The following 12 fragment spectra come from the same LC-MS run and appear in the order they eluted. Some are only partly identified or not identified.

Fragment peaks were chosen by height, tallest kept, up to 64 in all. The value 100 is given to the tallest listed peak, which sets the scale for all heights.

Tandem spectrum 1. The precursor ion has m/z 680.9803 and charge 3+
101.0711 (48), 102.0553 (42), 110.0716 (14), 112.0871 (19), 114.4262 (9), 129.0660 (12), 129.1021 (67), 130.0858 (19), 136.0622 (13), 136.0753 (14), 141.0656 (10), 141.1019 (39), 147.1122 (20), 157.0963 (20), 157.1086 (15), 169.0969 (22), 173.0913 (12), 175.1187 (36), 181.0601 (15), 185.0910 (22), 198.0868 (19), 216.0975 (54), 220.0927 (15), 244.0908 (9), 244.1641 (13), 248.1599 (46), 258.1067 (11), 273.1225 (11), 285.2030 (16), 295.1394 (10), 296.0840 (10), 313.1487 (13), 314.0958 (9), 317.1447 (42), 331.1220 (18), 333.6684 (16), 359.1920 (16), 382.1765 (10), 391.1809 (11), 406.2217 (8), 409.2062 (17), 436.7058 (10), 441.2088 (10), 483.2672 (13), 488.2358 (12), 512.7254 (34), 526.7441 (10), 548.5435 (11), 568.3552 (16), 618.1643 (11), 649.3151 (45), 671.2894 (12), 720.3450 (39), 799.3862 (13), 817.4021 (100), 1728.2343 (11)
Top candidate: KRS(+79.97)ELSQDAEPAGSQETK (80%); or KRSELS(+79.97)QDAEPAGSQETK (20%)
Assignments under the best match:
- 817.4021: y8
- 129.1021: y1-H2O
- 216.0975: int AGS
- 101.0711: imm Q
- 248.1599: y2
- 649.3151: y6
- 102.0553: imm E
- 720.3450: y7
- 512.7254: b8(2+)
- 147.1122: y1
- 112.0871: imm R-NH3
- 198.0868: int AGS-H2O
- 130.0858: y1-NH3
- 331.1220: int SQD
- 409.2062: y8(2+)
- 285.2030: b2
- 359.1920: y3-H2O
- 313.1487: int PAGS
- 799.3862: y8-H2O
- 483.2672: b4-H3PO4
- 488.2358: y4-NH3
- 391.1809: b6(2+)
- 382.1765: b6-H2O(2+)
- 441.2088: int PAGSQ
- 406.2217: b7-H3PO4(2+)

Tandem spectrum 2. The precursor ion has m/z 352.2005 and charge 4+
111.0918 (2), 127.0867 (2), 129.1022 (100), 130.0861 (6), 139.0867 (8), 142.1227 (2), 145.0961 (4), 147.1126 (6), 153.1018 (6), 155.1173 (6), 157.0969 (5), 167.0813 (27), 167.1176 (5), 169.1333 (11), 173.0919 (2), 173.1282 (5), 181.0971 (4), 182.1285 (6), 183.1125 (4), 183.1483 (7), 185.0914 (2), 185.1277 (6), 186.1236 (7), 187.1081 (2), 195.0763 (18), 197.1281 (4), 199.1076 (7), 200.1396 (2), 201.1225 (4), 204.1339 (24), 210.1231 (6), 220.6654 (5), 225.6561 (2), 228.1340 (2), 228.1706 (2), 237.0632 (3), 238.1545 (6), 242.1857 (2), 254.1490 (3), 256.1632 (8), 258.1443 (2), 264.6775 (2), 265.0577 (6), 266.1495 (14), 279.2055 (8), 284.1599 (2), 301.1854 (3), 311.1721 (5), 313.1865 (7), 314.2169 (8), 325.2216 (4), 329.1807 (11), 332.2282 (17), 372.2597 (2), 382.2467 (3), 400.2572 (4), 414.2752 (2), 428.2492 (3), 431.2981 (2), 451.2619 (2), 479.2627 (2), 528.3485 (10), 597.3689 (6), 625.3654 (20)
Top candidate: LKATVT(+79.97)PSPVKGK (65%); or LKATVTPS(+79.97)PVKGK (35%)
Assignments under the best match:
- 129.1022: y1-H2O
- 204.1339: y2
- 332.2282: y3
- 528.3485: y5
- 314.2169: y3-H2O
- 256.1632: y5-NH3(2+)
- 186.1236: y2-H2O
- 130.0861: y1-NH3
- 597.3689: y6-H2O
- 147.1126: y1
- 242.1857: b2
- 264.6775: y5(2+)
- 431.2981: y4
- 187.1081: y2-NH3
- 414.2752: b4

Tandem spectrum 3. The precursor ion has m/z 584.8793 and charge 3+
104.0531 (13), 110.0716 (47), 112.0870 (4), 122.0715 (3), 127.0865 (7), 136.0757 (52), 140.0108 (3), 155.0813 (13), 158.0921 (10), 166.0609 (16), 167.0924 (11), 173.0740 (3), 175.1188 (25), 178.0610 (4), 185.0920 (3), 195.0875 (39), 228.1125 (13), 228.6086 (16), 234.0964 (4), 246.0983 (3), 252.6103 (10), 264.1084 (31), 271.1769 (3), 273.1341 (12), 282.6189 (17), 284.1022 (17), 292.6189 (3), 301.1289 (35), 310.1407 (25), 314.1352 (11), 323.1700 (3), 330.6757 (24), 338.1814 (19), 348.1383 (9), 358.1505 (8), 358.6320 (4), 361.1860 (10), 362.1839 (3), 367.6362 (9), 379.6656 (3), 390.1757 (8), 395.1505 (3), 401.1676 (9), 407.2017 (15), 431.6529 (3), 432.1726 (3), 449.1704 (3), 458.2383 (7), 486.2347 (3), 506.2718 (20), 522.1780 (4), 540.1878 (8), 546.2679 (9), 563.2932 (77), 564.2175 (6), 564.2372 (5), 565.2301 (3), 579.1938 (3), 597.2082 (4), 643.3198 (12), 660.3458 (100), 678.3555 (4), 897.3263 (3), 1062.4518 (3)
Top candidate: YHGHS(+79.97)MSDPGVS(+79.97)YR (95%)
Elemental formula: C68H99N21O28P2S
Matched intensity: 66%
Bonds covered: 5 of 13
Order taken from the database: Y1-H2, H4-D8, P9-S12
Assignments:
- 660.3458: y6-H3PO4
- 563.2932: y5-H3PO4
- 136.0757: imm Y
- 110.0716: imm H
- 195.0875: int HG
- 301.1289: b2
- 175.1188: y1
- 330.6757: y6-H3PO4(2+)
- 506.2718: y4-H3PO4
- 338.1814: y2
- 282.6189: b5-H3PO4(2+)
- 407.2017: y3-H3PO4
- 104.0531: imm M
- 155.0813: int PG
- 273.1341: a2
- 167.0924: int HG-CO
- 158.0921: y1-NH3
- 348.1383: b6-H3PO4(2+)
- 358.1505: b3
- 127.0865: int PG-CO
- 112.0870: imm R-NH3
- 449.1704: b8-H3PO4(2+)
- 379.6656: y6(2+)
- 897.3263: b8-H3PO4

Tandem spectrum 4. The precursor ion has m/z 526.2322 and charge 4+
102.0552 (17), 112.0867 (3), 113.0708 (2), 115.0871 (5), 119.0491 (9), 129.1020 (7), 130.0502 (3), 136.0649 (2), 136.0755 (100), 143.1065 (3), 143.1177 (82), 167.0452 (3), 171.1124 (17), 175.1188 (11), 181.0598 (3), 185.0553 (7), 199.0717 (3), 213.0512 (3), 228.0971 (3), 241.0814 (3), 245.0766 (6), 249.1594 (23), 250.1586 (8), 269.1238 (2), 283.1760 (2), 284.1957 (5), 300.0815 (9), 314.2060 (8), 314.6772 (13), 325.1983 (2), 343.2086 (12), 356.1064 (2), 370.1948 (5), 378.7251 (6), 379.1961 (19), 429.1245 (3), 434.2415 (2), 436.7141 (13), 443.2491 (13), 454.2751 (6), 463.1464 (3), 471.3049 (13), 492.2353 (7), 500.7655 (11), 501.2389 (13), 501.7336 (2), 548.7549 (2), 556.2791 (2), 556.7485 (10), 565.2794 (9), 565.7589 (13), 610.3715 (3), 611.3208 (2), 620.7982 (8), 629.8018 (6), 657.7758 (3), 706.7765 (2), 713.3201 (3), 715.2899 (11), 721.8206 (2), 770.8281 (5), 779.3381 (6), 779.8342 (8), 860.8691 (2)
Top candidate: GLLYDS(+79.97)DEEDEERPARK (98%)
Elemental formula: C84H133N24O37P
Matched intensity: 60%
Bonds covered: 10 of 16
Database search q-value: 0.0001
Order taken from the database: G1-L2, Y4-D5, S6-D7, P14-K17
Assignments:
- 136.0755: imm Y
- 143.1177: a2
- 171.1124: b2
- 102.0552: imm E
- 471.3049: y4
- 443.2491: y7(2+)
- 500.7655: y8(2+)
- 565.2794: y9(2+)
- 314.2060: y5(2+)
- 620.7982: y10-H2O(2+)
- 779.8342: y13-H3PO4(2+) M+1
- 129.1020: y1-H2O
- 779.3381: y13-H3PO4(2+)
- 245.0766: int DE
- 378.7251: y6(2+)
- 629.8018: y10(2+)
- 454.2751: y4-NH3
- 284.1957: b3
- 770.8281: y12(2+)
- 112.0867: imm R-NH3
- 610.3715: y5-NH3
- 434.2415: y7-H2O(2+)
- 556.2791: y9-H2O(2+)
- 860.8691: y14-H3PO4(2+)
- 325.1983: int RPA
- 721.8206: y12-H3PO4(2+)
- 501.7336: p-H3PO4(4+)

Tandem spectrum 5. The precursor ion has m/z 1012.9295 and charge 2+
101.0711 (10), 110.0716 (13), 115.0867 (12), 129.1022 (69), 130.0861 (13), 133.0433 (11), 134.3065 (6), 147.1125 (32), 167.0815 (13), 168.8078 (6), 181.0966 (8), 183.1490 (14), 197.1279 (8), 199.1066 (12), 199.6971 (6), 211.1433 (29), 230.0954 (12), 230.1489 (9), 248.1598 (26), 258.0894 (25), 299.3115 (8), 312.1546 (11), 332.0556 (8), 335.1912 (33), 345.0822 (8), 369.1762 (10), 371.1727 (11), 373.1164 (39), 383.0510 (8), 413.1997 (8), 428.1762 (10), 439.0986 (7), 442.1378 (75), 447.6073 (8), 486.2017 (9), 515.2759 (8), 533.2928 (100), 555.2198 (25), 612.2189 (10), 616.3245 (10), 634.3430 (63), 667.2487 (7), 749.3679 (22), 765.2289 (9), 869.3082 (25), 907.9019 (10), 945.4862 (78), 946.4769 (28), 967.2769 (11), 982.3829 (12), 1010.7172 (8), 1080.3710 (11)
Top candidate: IPC(+57.02)DS(+79.97)PQSDPVDTPTSTK (70%); or IPC(+57.02)DSPQS(+79.97)DPVDTPTSTK (25%)
Assignments under the best match:
- 533.2928: y5
- 945.4862: y9
- 129.1022: y1-H2O
- 634.3430: y6
- 373.1164: int PC(+57.02)D
- 335.1912: y3
- 147.1125: y1
- 211.1433: b2
- 248.1598: y2
- 258.0894: int PC(+57.02)
- 555.2198: b5-H3PO4
- 749.3679: y7
- 183.1490: a2
- 130.0861: y1-NH3
- 230.0954: int PC(+57.02)-CO
- 199.1066: int TP
- 982.3829: b9-H3PO4
- 371.1727: b3
- 1080.3710: b9
- 312.1546: int DPV
- 133.0433: imm C(cam)
- 428.1762: int PQSD
- 616.3245: y6-H2O
- 101.0711: imm Q
- 486.2017: b4
- 230.1489: y2-H2O
- 765.2289: int PC(+57.02)DS(+79.97)PQ
- 515.2759: y5-H2O
- 197.1279: int PV
- 181.0966: int TP-H2O
- 413.1997: int PVDT

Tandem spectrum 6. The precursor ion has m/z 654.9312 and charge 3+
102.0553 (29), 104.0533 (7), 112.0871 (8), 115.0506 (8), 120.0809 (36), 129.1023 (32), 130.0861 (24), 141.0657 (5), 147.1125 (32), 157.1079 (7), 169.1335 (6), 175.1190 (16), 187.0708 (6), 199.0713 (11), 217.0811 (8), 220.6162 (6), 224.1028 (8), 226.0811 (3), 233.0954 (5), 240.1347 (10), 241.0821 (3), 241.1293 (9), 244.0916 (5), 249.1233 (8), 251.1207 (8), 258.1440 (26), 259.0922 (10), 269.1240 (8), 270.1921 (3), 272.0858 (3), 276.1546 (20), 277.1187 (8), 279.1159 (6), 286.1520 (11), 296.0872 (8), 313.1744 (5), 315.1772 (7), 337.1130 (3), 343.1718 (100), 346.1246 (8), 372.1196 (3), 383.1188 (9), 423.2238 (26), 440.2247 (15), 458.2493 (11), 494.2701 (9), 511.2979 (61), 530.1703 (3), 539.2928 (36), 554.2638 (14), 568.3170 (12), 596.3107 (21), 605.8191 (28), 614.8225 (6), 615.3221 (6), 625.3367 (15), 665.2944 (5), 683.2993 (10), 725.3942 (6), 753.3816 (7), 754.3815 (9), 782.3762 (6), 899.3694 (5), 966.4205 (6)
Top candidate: REGPVGGES(+79.97)DSEEMFEK (90%); or REGPVGGESDS(+79.97)EEMFEK (5%)
Elemental formula: C77H120N21O35PS
Matched intensity: 77%
Bonds covered: 11 of 16
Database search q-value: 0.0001
Order taken from the database: R1-E2, G7-E8, S9-E12
Assignments under the best match:
- 343.1718: b3
- 511.2979: a5
- 120.0809: imm F
- 539.2928: b5
- 129.1023: y1-H2O
- 147.1125: y1
- 102.0553: imm E
- 423.2238: y3
- 258.1440: y2-H2O
- 130.0861: y1-NH3
- 596.3107: b6
- 276.1546: y2
- 440.2247: b4
- 554.2638: y4
- 568.3170: a6
- 286.1520: b2
- 199.0713: int SE-H2O
- 259.0922: int EE
- 683.2993: y5
- 754.3815: a8
- 217.0811: int SE
- 251.1207: int MF-CO
- 115.0506: int GG
- 269.1240: b2-NH3
- 346.1246: int SEE
- 249.1233: int FE-CO
- 112.0871: imm R-NH3
- 277.1187: int FE
- 315.1772: a3
- 104.0533: imm M
- 966.4205: b10-H3PO4
- 782.3762: b8
- 187.0708: int EG
- 220.6162: b4(2+)
- 279.1159: int MF
- 244.0916: int GGE
- 665.2944: y5-H2O
- 241.0821: int EE-H2O
- 226.0811: int GGE-H2O

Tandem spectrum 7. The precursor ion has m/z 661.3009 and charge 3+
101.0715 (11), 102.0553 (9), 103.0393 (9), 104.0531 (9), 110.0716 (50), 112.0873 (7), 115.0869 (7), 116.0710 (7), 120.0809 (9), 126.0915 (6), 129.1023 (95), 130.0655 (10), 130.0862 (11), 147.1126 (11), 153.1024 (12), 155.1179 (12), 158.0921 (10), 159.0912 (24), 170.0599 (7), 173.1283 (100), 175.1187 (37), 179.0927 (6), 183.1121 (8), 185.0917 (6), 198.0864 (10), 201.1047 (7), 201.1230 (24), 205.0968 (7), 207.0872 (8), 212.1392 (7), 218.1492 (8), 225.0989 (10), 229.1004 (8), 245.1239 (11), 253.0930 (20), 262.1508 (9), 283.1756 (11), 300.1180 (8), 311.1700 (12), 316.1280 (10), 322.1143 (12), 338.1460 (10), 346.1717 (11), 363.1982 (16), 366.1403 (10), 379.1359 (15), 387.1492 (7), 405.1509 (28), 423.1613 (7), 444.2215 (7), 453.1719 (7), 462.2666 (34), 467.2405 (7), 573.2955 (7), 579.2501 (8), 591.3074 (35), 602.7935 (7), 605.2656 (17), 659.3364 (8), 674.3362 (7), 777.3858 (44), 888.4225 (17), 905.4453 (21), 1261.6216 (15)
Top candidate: SLTS(+79.97)HDPMKQWEVTSR (60%); or SLT(+79.97)SHDPMKQWEVTSR (35%)
Assignments under the best match:
- 173.1283: a2
- 110.0716: imm H
- 777.3858: y6
- 175.1187: y1
- 591.3074: y5
- 462.2666: y4
- 201.1230: b2
- 159.0912: imm W
- 905.4453: y7
- 253.0930: int HD
- 888.4225: y7-NH3
- 363.1982: y3
- 101.0715: imm Q
- 346.1717: y3-NH3
- 245.1239: y2-NH3
- 225.0989: int HD-CO
- 316.1280: int WE
- 158.0921: y1-NH3
- 262.1508: y2
- 102.0553: imm E
- 104.0531: imm M
- 229.1004: int PM
- 183.1121: b2-H2O
- 201.1047: int PM-CO
- 444.2215: y7-H2O(2+)
- 112.0873: imm R-NH3
- 573.2955: y5-H2O

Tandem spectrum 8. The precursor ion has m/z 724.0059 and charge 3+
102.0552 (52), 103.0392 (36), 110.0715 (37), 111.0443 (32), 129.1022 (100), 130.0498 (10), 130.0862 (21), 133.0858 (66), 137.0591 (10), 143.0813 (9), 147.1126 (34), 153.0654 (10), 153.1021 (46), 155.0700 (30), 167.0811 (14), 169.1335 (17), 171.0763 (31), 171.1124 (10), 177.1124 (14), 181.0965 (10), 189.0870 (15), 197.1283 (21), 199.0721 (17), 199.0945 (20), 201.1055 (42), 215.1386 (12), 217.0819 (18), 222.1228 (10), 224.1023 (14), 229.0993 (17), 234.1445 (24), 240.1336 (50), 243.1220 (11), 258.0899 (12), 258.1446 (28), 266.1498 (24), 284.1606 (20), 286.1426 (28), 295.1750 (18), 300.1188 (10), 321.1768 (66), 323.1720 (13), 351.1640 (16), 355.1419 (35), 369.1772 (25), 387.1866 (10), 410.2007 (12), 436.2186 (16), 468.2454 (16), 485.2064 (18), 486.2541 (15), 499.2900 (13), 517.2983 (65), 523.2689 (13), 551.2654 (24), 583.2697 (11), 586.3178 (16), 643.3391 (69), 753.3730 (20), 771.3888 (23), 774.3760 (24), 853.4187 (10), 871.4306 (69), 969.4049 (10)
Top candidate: EKEVDGLLTSEPMGS(+79.97)PVSSK (99%)
Elemental formula: C88H149N22O37PS
Matched intensity: 65%
Bonds covered: 9 of 19
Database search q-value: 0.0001
Order taken from the database: E1-K2, D5-L7, L8-E11, P12-S15, P16-V17
Assignments:
- 129.1022: y1-H2O
- 643.3391: y7-H3PO4
- 871.4306: y9-H3PO4
- 321.1768: y3
- 517.2983: y5
- 102.0552: a1
- 240.1336: b2-H2O
- 201.1055: int PM-CO
- 147.1126: y1
- 171.0763: int TS-H2O
- 258.1446: b2
- 369.1772: b3-H2O
- 234.1445: y2
- 266.1498: int PVS-H2O
- 774.3760: y8-H3PO4
- 771.3888: b7
- 197.1283: int PV
- 130.0862: y1-NH3
- 284.1606: int PVS
- 753.3730: b7-H2O
- 217.0819: int SE
- 485.2064: y9(2+)
- 229.0993: int PM
- 169.1335: int PV-CO
- 199.0721: int SE-H2O
- 586.3178: y6-H3PO4
- 436.2186: y9-H3PO4(2+)
- 468.2454: b4-H2O
- 189.0870: int TS
- 486.2541: b4
- 499.2900: y5-H2O
- 215.1386: int LT
- 583.2697: b5-H2O
- 387.1866: b3
- 969.4049: y9
- 171.1124: int GL

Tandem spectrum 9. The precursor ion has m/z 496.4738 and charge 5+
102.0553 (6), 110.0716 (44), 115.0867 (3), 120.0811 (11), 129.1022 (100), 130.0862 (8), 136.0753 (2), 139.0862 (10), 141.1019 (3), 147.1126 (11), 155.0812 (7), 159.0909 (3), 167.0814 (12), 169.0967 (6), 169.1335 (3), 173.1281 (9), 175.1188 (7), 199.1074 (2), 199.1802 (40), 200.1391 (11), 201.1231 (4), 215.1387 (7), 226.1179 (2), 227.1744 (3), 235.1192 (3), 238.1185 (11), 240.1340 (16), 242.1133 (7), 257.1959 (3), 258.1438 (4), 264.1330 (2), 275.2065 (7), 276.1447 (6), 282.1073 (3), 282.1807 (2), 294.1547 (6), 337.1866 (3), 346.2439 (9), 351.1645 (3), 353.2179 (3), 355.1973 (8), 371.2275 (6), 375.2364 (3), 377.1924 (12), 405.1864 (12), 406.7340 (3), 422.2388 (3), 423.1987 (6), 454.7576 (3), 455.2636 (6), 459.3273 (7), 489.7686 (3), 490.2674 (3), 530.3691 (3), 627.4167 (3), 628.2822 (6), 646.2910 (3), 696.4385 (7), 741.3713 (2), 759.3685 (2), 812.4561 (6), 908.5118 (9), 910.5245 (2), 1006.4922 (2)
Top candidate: LIEGVHPGSLVEKLPDS(+79.97)PALAKK (90%)
Elemental formula: C109H185N28O35P
Matched intensity: 62%
Bonds covered: 8 of 22
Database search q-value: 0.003
Order taken from the database: E3-L14, P15-S17
Assignments:
- 129.1022: y1-H2O
- 110.0716: imm H
- 199.1802: a2
- 240.1340: int GSL-H2O
- 147.1126: y1
- 908.5118: y9-H3PO4
- 346.2439: y3
- 130.0862: y1-NH3
- 355.1973: int PGSL
- 459.3273: y4
- 696.4385: y7-H3PO4
- 275.2065: y2
- 242.1133: int PGS
- 423.1987: int EGVH
- 102.0553: imm E
- 294.1547: int GVH
- 371.2275: int EKL
- 258.1438: int GSL
- 353.2179: int PALA
- 627.4167: y6
- 257.1959: y2-H2O
- 454.7576: y9-H3PO4(2+)
- 530.3691: y5
- 227.1744: b2
- 282.1807: int PAL
- 1006.4922: y9

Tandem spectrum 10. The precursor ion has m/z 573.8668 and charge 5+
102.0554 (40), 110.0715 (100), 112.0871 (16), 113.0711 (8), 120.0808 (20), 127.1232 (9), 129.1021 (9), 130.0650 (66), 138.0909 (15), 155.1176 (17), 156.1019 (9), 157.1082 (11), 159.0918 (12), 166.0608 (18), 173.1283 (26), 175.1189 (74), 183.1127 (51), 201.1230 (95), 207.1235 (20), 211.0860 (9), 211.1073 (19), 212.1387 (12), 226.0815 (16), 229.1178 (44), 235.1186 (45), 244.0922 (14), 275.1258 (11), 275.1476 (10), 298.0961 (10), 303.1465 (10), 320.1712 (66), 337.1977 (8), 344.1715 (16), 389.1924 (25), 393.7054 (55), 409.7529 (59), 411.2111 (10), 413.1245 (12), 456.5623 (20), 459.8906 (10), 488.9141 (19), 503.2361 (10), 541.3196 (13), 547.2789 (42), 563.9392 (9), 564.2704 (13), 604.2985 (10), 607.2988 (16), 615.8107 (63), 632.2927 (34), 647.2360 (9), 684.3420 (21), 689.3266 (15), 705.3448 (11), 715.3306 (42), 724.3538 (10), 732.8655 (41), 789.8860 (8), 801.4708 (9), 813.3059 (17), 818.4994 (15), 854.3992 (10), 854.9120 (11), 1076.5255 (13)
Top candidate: RYS(+79.97)WGTVEVENPHHC(+57.02)DFLNLRR (98%)
Elemental formula: C122H182N39O38PS
Matched intensity: 74%
Bonds covered: 8 of 21
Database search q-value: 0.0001
Order taken from the database: R1-Y2, S3-E10, C15-D16, F17-R21
Assignments:
- 110.0715: imm H
- 201.1230: int TV
- 175.1189: y1
- 320.1712: b2
- 615.8107: y9(2+)
- 409.7529: y6(2+)
- 183.1127: int TV-H2O
- 235.1186: int PH
- 229.1178: int VE
- 547.2789: y8(2+)
- 732.8655: y11(2+)
- 102.0554: imm E
- 632.2927: b5-H3PO4
- 173.1283: int TV-CO
- 389.1924: b3-H3PO4
- 684.3420: y10(2+)
- 456.5623: y10(3+)
- 120.0808: imm F
- 207.1235: int PH-CO
- 488.9141: y11(3+)
- 211.1073: int VE-H2O
- 813.3059: b6-H2O
- 112.0871: imm R-NH3
- 607.2988: y9-NH3(2+)
- 226.0815: int EN-H2O
- 818.4994: y6
- 244.0922: int EN
- 541.3196: y4-NH3
- 1076.5255: y8-NH3
- 159.0918: imm W
- 413.1245: int HC(+57.02)D
- 157.1082: y1-H2O
- 275.1258: int HH
- 298.0961: int HC(+57.02)
- 724.3538: y11-NH3(2+)
- 303.1465: b2-NH3
- 647.2360: int PHHC(+57.02)D
- 801.4708: y6-NH3
- 789.8860: y12(2+)

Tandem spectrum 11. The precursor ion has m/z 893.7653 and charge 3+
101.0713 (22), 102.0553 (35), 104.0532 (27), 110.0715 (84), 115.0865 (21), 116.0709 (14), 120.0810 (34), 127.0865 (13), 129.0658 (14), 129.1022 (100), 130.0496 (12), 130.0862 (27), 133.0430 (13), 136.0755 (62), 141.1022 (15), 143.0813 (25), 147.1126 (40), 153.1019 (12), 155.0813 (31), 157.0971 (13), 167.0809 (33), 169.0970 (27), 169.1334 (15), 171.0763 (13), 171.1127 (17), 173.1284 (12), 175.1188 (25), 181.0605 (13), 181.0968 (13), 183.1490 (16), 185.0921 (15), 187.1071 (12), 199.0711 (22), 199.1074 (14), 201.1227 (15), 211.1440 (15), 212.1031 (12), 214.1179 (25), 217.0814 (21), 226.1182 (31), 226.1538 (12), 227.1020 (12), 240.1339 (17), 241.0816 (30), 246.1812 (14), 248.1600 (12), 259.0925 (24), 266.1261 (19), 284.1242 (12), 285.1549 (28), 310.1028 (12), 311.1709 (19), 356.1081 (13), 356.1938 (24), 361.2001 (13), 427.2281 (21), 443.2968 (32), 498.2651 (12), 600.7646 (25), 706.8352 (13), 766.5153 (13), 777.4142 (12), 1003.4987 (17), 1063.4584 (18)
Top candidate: AAAAAAAATMALAAPSS(+79.97)PTPESPTMLTK (40%); or AAAAAAAATMALAAPSSPT(+79.97)PESPTMLTK (25%); or AAAAAAAATMALAAPS(+79.97)SPTPESPTMLTK (20%); or other (15%)
Assignments under the best match:
- 129.1022: y1-H2O
- 147.1126: y1
- 102.0553: imm E
- 285.1549: b4
- 130.0862: y1-NH3
- 104.0532: imm M
- 143.0813: b2
- 214.1179: b3
- 356.1938: b5
- 427.2281: b6
- 115.0865: a2
- 240.1339: int AAP
- 116.0709: y2-NH3(2+)
- 777.4142: y7
- 248.1600: y2
- 498.2651: b7

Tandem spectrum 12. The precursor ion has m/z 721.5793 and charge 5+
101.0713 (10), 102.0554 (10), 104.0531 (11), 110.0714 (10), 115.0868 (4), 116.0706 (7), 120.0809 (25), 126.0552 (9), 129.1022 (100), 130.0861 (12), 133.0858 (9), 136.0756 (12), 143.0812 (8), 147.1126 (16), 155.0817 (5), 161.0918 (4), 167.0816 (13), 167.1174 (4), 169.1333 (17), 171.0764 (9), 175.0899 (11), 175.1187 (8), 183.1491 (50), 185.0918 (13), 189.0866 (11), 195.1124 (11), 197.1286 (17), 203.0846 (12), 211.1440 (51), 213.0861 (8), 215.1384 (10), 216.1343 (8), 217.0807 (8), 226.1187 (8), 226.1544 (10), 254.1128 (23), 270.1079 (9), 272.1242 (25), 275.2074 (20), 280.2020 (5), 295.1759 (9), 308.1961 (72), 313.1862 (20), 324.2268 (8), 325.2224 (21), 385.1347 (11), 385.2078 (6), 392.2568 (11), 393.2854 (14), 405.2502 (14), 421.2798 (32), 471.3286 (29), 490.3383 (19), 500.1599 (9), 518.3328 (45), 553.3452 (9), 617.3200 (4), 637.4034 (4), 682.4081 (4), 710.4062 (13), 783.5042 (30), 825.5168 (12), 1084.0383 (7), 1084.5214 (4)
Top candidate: TSTLPPLPLPPLLPGDDDMDS(+79.97)PKETLPSKPVKK (50%); or TSTLPPLPLPPLLPGDDDMDSPKET(+79.97)LPSKPVKK (5%); or other (45%)
Assignments under the best match:
- 129.1022: y1-H2O
- 783.5042: y7
- 471.3286: y4
- 272.1242: b3-H2O
- 275.2074: y2
- 147.1126: y1
- 710.4062: b7
- 130.0861: y1-NH3
- 104.0531: imm M
- 392.2568: y7(2+)
- 189.0866: b2
- 102.0554: imm E
- 171.0764: b2-H2O
- 385.2078: b4-H2O
- 161.0918: a2
- 682.4081: a7

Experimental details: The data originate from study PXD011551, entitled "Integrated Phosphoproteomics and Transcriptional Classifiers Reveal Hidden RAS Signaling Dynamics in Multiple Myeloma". The origin of the sample is Homo sapiens. Sample conditions: health: multiple myeloma; strain: MM.1S; extract: phosphopeptide enrichment (Fe3+-IMAC). The peptides result from digestion with trypsin. Run on Q Exactive Plus, fragmented with HCD.